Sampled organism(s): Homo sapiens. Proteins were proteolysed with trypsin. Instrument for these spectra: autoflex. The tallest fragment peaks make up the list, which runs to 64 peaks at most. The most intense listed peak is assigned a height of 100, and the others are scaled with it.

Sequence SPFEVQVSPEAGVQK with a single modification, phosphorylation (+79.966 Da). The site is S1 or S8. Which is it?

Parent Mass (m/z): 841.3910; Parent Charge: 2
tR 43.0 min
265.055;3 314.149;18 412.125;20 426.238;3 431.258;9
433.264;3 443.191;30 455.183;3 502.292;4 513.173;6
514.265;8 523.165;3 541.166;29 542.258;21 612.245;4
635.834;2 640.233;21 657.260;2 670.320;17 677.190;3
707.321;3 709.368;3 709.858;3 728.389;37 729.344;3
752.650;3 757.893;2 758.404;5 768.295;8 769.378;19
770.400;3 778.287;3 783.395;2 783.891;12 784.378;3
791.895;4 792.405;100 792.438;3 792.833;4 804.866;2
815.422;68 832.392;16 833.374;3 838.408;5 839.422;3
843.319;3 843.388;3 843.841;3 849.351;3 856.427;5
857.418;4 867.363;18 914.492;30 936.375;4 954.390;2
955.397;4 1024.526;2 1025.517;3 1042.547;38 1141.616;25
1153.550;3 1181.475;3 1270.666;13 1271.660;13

The assignment to S1 agrees with y8 at 815.422, y9 at 914.492 and y10 at 1042.547, while the assignment to S8 does not. The site is S1, and the peptide is written S(ph)PFEVQVSPEAGVQK.

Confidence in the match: very high
Peak annotations: 792.405: parent-H3PO4^2+ | 815.422: y8 | 1042.547: y10 | 728.389: y7 | 443.191: b4-H3PO4 | 914.492: y9 | 541.166: b4 | 1141.616: y11 | 640.233: b5 | 542.258: b5-H3PO4 | 412.125: b3 | 769.378: b7-H3PO4 | 314.149: b3-H3PO4 | 867.363: b7 | 670.320: b6-H3PO4 | 832.392: parent-H2O^2+ | 1271.660: y12 M+1 | 1270.666: y12 | 431.258: y4 | 768.295: b6 | 513.173: a4 | 856.427: b8-H3PO4 | 612.245: a5 | 936.375: b8-H2O | 502.292: y5 | 265.055: b2 | 1025.517: y10-NH3 | 709.368: y13^2+ | 523.165: b4-H2O | 849.351: b7-H2O | 1153.550: b11-H3PO4 | 757.893: y14^2+ | 635.834: y12^2+ | 1024.526: y10-H2O | 954.390: b8